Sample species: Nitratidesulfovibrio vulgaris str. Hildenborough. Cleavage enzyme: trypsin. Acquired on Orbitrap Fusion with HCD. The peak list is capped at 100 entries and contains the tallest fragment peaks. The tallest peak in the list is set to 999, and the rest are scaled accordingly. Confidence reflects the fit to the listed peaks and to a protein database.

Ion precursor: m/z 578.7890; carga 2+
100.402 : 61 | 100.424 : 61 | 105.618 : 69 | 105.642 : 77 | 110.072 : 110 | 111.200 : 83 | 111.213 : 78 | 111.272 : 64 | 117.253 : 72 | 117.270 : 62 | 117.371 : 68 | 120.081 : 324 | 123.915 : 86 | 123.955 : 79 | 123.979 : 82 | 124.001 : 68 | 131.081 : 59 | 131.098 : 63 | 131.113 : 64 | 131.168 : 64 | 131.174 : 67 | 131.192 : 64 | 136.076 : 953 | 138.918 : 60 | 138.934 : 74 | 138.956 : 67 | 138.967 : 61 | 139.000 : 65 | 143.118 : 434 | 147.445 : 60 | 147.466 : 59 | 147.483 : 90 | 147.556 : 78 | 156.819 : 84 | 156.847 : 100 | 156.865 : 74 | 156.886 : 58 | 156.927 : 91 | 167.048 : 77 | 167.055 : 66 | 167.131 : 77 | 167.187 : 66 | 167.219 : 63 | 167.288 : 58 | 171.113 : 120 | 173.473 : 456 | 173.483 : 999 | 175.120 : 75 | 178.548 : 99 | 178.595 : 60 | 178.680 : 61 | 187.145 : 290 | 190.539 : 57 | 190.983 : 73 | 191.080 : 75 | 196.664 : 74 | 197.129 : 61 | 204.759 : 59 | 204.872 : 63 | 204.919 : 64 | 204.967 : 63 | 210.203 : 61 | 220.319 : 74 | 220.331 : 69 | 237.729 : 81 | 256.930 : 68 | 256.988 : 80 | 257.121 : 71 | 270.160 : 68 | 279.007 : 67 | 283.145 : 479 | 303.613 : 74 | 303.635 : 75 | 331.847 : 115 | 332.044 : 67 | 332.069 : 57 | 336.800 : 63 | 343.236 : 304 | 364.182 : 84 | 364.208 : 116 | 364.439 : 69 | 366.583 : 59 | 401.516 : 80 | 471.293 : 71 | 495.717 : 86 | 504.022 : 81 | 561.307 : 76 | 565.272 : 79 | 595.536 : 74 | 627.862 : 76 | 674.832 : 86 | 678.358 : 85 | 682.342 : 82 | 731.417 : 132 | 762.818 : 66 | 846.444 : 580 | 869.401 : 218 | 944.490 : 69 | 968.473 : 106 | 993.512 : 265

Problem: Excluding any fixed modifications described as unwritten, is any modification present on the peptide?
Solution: The answer is no.

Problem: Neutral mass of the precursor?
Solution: 1155.563 Da [(m/z − 1.00728) × 2].

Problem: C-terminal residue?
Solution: K (lysine).

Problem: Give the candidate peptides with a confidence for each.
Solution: YFDGIMSPVK
Probability correct: 99%

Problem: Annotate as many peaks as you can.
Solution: 120.081: imm F | 136.076: imm Y | 283.145: a2 | 343.236: y3 | 561.307: y5 | 731.417: y7 | 846.444: y8 | 993.512: y9

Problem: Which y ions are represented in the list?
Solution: y3, y5, y7, y8 and y9.

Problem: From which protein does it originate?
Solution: isocitrate dehydrogenase (NADP(+)) (icd, Q72EU1), residues 107 to 116.

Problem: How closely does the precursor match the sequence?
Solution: Against the calculated m/z of 578.7890, the error is 0.0 ppm.